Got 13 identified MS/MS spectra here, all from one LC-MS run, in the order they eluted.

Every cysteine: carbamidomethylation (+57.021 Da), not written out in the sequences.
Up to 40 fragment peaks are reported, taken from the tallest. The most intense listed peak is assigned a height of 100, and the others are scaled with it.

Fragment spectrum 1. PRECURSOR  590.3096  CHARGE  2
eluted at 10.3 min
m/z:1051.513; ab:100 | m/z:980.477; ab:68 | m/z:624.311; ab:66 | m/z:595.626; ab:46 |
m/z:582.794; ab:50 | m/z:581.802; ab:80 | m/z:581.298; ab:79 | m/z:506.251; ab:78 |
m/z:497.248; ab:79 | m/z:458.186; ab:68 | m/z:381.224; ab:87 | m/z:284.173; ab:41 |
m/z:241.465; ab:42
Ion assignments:
mz,ion
284.173,y2
624.311,y5
980.477,y8
1051.513,y9
581.298,prec-H2O++
581.802,prec-NH3++
First choice: KALENPENHK, probability 90%
Mass error: +0.2 ppm

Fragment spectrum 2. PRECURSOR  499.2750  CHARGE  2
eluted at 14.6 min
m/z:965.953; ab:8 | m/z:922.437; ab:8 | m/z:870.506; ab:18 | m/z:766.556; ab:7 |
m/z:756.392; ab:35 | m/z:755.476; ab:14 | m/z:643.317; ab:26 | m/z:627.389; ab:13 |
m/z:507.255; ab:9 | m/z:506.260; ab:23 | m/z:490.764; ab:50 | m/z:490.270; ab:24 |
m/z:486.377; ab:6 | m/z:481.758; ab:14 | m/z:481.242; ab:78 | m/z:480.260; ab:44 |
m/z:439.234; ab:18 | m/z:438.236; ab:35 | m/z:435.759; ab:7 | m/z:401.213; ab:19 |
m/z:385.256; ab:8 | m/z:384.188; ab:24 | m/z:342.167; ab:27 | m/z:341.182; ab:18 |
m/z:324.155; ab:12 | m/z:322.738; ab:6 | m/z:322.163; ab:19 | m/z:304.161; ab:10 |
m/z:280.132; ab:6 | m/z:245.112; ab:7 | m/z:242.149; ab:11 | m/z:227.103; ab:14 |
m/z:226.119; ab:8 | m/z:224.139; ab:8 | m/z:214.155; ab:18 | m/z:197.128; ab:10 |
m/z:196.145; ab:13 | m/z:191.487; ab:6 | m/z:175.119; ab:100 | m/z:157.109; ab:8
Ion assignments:
mz,ion
175.119,y1
304.161,y2
506.260,y4
643.317,y5
322.163,y5++
756.392,y6
242.149,b2
157.109,y1-H2O
224.139,b2-H2O
214.155,a2
490.270,prec-H2O++
490.764,prec-NH3++
First choice: QILHTTER, probability 99%
Mass error: +0.2 ppm

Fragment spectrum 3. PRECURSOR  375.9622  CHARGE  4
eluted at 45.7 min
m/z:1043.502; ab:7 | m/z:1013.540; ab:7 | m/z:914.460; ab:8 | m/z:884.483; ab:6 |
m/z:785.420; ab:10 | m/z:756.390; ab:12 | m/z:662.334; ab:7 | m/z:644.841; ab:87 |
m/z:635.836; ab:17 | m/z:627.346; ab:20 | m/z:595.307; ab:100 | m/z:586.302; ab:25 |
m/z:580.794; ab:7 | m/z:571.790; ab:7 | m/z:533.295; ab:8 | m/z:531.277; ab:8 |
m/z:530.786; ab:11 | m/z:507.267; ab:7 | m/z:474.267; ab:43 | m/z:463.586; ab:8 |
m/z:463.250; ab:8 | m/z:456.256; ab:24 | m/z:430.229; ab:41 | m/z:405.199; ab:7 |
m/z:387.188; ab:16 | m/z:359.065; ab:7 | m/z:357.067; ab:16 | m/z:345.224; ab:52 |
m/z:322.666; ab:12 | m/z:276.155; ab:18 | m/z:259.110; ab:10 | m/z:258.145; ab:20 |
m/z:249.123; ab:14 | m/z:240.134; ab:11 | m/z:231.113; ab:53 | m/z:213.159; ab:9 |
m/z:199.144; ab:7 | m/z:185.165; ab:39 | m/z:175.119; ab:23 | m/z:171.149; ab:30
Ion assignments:
mz,ion
276.155,y2
405.199,y3
533.295,y4
662.334,y5
530.786,y8++
595.307,y9++
644.841,y10++
430.229,y10+++
463.250,y11+++
213.159,b2
258.145,y2-H2O
387.188,y3-H2O
322.666,y5-H2O++
586.302,y9-H2O++
635.836,y10-H2O++
185.165,a2
171.149,internal-VV-CO
199.144,internal-VV
463.586,y11+++ M+1
First choice: IVVERLEEKEEK, probability 99%
Mass error: +0.1 ppm

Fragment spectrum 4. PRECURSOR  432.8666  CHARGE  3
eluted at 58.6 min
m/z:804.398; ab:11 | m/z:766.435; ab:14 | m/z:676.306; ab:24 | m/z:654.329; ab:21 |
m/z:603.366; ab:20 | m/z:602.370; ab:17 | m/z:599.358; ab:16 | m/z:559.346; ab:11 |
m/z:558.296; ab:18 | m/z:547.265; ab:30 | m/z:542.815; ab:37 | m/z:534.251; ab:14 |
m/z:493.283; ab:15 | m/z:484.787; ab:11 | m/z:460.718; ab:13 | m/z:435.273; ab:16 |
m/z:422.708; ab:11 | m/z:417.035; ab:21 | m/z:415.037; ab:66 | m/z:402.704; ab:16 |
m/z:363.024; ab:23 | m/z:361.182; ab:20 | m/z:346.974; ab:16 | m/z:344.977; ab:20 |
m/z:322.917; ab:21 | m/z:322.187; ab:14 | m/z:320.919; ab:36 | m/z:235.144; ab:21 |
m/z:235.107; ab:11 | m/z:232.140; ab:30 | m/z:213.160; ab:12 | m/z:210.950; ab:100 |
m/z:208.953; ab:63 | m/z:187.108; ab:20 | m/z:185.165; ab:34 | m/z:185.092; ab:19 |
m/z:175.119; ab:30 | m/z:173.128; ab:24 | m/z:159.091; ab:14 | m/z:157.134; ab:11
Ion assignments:
mz,ion
175.119,y1
232.140,y2
361.182,y3
547.265,y4
676.306,y5
804.398,y6
402.704,y6++
159.091,immonium W
First choice: ETFDKEWEGR, probability 99%
Mass error: -0.2 ppm

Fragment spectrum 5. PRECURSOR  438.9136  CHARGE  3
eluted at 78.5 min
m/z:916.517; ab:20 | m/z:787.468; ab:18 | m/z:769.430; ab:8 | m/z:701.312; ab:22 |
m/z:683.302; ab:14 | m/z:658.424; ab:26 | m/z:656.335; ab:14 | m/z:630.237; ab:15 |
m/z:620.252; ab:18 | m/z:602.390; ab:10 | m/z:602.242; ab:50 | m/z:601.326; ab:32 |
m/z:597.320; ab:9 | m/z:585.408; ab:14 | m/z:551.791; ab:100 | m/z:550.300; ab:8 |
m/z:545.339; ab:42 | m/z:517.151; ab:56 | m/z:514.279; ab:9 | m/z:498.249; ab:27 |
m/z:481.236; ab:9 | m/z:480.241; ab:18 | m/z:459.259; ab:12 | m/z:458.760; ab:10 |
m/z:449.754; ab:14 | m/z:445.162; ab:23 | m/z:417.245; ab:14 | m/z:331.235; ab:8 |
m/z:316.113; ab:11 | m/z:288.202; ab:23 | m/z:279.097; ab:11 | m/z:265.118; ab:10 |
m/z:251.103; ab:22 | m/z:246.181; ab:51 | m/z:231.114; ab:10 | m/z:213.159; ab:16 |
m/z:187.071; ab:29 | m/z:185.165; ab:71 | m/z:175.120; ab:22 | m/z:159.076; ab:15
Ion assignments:
mz,ion
175.120,y1
288.202,y2
417.245,y3
545.339,y4
658.424,y5
787.468,y6
916.517,y7
458.760,y7++
551.791,y9++
601.326,y10++
213.159,b2
449.754,b8++
514.279,y8-H2O++
185.165,a2
159.076,internal-GE-CO
187.071,internal-GE
316.113,internal-GEE
First choice: LVGEEEIKELR, probability 99%
Mass error: -0.1 ppm

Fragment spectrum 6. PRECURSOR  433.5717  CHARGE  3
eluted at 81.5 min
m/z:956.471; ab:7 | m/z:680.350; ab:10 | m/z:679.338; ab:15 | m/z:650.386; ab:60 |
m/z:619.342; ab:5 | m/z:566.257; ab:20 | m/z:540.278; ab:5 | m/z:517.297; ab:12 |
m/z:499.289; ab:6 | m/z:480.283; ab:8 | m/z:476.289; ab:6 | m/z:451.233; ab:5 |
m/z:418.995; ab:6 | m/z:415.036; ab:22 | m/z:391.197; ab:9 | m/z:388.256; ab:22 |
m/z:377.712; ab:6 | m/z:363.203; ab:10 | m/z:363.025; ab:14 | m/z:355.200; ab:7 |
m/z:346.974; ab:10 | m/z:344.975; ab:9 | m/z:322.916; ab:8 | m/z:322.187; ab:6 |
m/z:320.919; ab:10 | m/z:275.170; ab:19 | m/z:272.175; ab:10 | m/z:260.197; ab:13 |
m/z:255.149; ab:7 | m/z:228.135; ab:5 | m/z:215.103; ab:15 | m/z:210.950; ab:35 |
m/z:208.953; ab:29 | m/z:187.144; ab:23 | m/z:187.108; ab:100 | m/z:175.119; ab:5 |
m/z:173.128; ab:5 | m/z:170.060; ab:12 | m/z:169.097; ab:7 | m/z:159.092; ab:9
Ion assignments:
mz,ion
275.170,y3
388.256,y4
517.297,y5
680.350,y6
956.471,y8
619.342,b5
499.289,y5-H2O
187.144,a2
First choice: TLKEFYELGAK, probability 99%
Mass error: +1.1 ppm

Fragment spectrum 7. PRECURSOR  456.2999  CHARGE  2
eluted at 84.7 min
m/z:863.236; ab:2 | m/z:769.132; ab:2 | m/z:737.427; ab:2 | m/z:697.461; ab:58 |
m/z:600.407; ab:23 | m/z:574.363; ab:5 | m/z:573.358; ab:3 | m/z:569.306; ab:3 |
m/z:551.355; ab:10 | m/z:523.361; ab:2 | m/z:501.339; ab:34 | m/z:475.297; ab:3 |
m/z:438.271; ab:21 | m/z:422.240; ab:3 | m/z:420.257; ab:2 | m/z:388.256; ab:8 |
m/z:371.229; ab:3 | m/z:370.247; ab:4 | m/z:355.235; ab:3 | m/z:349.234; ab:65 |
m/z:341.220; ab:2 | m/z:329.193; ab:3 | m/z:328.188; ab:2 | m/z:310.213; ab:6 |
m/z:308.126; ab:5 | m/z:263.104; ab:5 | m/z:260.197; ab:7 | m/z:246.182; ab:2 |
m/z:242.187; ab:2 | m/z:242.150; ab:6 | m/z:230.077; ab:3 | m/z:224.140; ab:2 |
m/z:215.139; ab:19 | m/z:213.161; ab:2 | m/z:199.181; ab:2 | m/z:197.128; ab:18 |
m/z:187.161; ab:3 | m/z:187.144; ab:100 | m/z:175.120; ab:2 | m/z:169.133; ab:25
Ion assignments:
mz,ion
260.197,y2
388.256,y3
501.339,y4
600.407,y5
697.461,y6
349.234,y6++
215.139,b2
242.187,y2-H2O
370.247,y3-H2O
371.229,y3-NH3
197.128,b2-H2O
187.144,a2
213.161,internal-VI
242.150,internal-IQ
310.213,internal-LPV
341.220,internal-VIQ
355.235,internal-IQI
438.271,internal-PVIQ
551.355,internal-PVIQI
First choice: TLPVIQIK, probability 99%
Mass error: +0.1 ppm

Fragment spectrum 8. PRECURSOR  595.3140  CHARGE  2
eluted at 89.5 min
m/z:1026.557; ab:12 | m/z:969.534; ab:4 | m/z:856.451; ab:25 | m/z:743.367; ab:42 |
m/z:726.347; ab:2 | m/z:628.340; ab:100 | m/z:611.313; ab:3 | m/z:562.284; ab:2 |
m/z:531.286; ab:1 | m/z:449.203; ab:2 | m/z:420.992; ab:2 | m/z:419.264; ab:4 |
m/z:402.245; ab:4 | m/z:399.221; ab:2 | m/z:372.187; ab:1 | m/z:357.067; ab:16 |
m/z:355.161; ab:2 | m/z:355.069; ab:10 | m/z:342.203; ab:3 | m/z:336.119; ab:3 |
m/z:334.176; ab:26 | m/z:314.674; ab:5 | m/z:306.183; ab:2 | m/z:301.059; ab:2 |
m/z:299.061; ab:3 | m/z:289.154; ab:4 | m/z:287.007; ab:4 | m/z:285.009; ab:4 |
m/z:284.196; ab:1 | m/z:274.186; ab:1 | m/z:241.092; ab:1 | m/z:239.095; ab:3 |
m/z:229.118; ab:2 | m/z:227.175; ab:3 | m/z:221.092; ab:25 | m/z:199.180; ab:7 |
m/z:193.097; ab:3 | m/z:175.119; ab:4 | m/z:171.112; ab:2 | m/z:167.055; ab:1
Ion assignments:
mz,ion
175.119,y1
274.186,y2
402.245,y3
531.286,y4
628.340,y5
314.674,y5++
743.367,y6
372.187,y6++
856.451,y7
969.534,y8
1026.557,y9
221.092,b2
334.176,b3
562.284,b5
611.313,y5-NH3
726.347,y6-NH3
193.097,a2
306.183,a3
171.112,internal-GL
199.180,internal-LI-CO
227.175,internal-LI
229.118,internal-ID
284.196,internal-GLI
342.203,internal-LID
355.161,internal-PEQ
399.221,internal-GLID
First choice: YGLIDPEQVR, probability 99%
Mass error: -0.4 ppm

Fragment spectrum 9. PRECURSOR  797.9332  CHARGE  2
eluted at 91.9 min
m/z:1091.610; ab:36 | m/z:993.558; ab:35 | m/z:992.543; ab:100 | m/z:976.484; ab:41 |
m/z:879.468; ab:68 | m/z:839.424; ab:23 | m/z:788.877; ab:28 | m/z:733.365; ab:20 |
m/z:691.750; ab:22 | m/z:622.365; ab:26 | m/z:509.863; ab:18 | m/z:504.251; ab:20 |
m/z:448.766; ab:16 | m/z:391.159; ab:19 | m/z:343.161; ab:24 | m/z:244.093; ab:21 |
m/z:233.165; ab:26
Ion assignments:
mz,ion
622.365,y5
879.468,y8
992.543,y9
1091.610,y10
504.251,b5
233.165,a2
244.093,internal-DGA
343.161,internal-DGAV
391.159,internal-FDGA
First choice: IFDGAVIGEAPQHLK, probability 90%
Mass error: +0.2 ppm

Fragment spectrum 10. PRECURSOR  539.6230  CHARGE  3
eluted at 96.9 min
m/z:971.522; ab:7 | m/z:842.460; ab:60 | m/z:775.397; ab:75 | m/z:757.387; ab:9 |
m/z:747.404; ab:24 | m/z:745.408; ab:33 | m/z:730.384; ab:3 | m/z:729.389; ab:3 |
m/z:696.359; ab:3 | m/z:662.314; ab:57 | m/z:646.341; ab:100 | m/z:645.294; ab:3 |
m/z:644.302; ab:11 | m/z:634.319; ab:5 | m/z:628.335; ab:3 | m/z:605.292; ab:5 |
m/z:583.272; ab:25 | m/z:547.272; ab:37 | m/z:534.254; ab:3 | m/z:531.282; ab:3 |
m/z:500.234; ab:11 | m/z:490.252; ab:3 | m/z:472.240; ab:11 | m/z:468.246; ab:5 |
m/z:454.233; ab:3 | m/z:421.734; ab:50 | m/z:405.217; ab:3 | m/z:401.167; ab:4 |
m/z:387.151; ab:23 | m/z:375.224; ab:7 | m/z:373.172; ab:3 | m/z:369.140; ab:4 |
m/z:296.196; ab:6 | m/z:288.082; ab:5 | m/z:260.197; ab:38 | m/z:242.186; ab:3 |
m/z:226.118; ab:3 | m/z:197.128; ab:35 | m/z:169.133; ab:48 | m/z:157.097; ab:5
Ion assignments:
mz,ion
260.197,y2
375.224,y3
490.252,y4
547.272,y5
646.341,y6
745.408,y7
842.460,y8
421.734,y8++
405.217,b3
534.254,b4
605.292,b5
662.314,b6
775.397,b7
971.522,b9
242.186,y2-H2O
472.240,y4-H2O
628.335,y6-H2O
644.302,b6-H2O
757.387,b7-H2O
634.319,a6
747.404,a7
157.097,internal-VG
169.133,internal-PV-CO
197.128,internal-PV
288.082,internal-GDD
296.196,internal-PVV
387.151,internal-EEAG
401.167,internal-GDDI
468.246,internal-PVVGD
583.272,internal-PVVGDD
First choice: KFEEAGIPVVGDDIK, probability 99%
Mass error: +0.9 ppm

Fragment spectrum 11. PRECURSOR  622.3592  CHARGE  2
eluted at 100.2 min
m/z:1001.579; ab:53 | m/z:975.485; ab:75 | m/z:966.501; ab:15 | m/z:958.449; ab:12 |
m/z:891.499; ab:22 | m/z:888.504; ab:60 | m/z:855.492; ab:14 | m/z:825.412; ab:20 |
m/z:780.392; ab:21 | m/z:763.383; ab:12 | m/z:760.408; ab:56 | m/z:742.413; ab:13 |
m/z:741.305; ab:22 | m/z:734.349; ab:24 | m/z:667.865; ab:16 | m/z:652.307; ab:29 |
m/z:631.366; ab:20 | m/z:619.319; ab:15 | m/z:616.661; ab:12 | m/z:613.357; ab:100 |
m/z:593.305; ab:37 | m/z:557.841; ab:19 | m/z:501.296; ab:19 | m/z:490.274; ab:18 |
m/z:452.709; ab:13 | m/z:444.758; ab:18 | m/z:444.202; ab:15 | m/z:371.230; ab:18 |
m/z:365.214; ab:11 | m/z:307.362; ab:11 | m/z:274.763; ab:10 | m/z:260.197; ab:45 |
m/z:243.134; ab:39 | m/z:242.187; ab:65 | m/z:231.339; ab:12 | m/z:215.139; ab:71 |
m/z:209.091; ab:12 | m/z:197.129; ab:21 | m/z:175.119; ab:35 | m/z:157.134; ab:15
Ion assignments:
mz,ion
260.197,y2
631.366,y5
760.408,y6
888.504,y7
444.758,y7++
1001.579,y8
501.296,y8++
557.841,y9++
243.134,b2
613.357,b5
855.492,b7
242.187,y2-H2O
371.230,y3-H2O
966.501,b8-H2O
215.139,a2
First choice: EIIKELEELK, probability 99%
Mass error: -2.6 ppm

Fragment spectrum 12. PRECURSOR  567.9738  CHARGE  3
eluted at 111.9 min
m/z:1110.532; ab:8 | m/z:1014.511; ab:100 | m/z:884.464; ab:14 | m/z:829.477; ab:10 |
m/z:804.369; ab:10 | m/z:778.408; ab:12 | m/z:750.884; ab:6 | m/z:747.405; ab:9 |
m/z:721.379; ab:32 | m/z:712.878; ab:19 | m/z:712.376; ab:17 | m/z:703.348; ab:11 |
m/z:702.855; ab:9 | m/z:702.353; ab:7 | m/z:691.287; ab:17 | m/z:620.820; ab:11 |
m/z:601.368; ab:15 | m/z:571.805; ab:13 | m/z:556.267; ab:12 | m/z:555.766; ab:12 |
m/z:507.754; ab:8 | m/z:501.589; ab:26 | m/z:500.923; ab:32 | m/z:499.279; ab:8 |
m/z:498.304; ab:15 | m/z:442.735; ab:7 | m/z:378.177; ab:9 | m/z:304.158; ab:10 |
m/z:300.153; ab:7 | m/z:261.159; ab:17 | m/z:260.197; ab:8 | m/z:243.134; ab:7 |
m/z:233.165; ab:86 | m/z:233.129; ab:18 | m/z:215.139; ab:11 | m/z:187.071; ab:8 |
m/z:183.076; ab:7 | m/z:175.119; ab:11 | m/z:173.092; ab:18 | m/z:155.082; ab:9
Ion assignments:
mz,ion
175.119,y1
304.158,y2
691.287,y5
804.369,y6
1014.511,y8
507.754,y8++
571.805,y9++
721.379,y12++
261.159,b2
712.376,y12-H2O++
233.165,a2
187.071,internal-EG
215.139,internal-IE-CO
243.134,internal-IE
300.153,internal-IEG
712.878,y12-H2O++ M+1
First choice: FIEGIKPLLEEEER, probability 99%
Mass error: +0.6 ppm

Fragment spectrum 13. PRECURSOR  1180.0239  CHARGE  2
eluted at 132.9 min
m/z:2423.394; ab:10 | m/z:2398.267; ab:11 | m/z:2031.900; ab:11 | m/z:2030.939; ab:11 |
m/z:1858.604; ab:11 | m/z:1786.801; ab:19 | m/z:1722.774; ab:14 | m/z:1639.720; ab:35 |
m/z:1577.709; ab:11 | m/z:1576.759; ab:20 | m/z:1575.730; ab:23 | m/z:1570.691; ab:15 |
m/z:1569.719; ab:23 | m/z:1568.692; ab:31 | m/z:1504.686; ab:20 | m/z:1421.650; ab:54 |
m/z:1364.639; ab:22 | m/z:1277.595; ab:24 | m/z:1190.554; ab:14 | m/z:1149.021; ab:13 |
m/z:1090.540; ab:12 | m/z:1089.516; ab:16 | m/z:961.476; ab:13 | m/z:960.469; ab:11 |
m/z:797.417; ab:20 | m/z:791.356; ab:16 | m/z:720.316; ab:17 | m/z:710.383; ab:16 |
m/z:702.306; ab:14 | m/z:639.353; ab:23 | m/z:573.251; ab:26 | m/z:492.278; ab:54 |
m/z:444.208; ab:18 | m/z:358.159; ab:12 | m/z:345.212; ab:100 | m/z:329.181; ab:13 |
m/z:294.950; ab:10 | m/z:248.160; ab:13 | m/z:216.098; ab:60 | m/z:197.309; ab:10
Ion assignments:
mz,ion
248.160,y2
345.212,y3
492.278,y4
639.353,y5
710.383,y6
797.417,y7
960.469,y8
1089.516,y9
1190.554,y10
1277.595,y11
1364.639,y12
1421.650,y13
1568.692,y14
1639.720,y15
1786.801,y16
216.098,b2
329.181,b3
444.208,b4
573.251,b5
720.316,b6
791.356,b7
1504.686,y14-CH4SO
1575.730,y15-CH4SO
702.306,b6-H2O
358.159,internal-LDE
961.476,y8 M+1
First choice: TNLDEFAM(+15.99)GSSTEYSAFFPTK, probability 99%
Mass error: -1.2 ppm

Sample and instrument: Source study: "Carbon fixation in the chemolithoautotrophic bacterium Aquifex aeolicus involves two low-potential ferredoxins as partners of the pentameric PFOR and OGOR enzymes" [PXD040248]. Sample species: Aquifex aeolicus. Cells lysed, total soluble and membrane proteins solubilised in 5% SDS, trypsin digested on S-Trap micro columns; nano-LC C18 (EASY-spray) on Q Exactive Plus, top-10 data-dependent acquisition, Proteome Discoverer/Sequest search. Proteins were cut into peptides with trypsin. Tandem mass spectra were obtained by HCD.